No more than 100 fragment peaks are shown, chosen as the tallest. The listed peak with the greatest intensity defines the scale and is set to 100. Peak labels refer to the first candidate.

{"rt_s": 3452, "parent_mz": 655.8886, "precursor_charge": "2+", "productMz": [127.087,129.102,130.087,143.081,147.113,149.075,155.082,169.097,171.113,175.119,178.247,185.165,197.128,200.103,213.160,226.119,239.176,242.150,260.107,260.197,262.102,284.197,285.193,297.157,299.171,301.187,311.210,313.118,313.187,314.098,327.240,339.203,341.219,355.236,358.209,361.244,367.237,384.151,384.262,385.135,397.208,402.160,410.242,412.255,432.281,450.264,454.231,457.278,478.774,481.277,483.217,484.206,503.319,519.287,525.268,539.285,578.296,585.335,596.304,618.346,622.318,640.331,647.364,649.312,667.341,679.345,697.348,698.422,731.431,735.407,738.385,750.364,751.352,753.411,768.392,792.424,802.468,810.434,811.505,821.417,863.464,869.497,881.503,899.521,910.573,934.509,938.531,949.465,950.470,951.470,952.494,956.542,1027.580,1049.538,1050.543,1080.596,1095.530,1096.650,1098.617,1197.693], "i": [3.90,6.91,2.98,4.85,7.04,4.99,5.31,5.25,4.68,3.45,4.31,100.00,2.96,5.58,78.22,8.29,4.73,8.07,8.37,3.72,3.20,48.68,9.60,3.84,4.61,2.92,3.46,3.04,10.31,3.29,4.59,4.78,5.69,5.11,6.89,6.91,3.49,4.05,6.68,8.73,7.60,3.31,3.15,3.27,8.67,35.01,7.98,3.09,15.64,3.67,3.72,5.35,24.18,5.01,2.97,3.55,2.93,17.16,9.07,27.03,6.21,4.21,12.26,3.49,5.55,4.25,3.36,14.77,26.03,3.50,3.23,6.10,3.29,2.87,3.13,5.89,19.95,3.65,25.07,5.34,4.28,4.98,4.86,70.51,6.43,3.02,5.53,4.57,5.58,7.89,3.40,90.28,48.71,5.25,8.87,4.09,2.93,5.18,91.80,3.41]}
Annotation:
mz,ion
147.113,y1 +K
260.197,y2 +L
361.244,y3 +T
432.281,y4 +A
503.319,y5 +A
618.346,y6 +D
731.431,y7 +L
802.468,y8 +A
899.521,y9 +P
450.264,y9 2+
956.542,y10 +G
478.774,y10 2+
1027.580,y11 +A
1098.617,y12 +A
1197.693,y13 +V
213.160,b2 +LV
284.197,b3 +A
355.236,b4 +A
412.255,b5 +G
129.102,y1-H2O
130.087,y1-NH3
881.503,y9-H2O
938.531,y10-H2O
185.165,a2
327.240,a4
384.262,a5
127.087,int. GP-CO
143.081,int. AA
155.082,int. GP
169.097,int. PA
171.113,int. VA
200.103,int. AAG
226.119,int. AGP
242.150,int. VAA
297.157,int. AAGP
299.171,int. VAAG
339.203,int. GPAL
397.208,int. PALD
539.285,int. PALDAA
Putative peptide: LVAAGPALDAATLK, confident
Calculated monoisotopic mass: 1309.7606 Da
Backbone bonds with an ion: 13 of 13
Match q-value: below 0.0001
Measured neutral mass: 1309.763 Da
Another precursor seems to contribute: QSDAVLLGAVGGPK [z=2] - y3 301.187, y4 358.209, b4 402.160, y5 457.278, y7 585.335, y8 698.422, y9 811.505, y10 910.573

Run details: Taxon: Moorella thermoacetica ATCC 39073. Sample details: strain: ATCC 39073. Proteins were proteolysed with trypsin. Spectra from Orbitrap Fusion Lumos, fragmentation method HCD.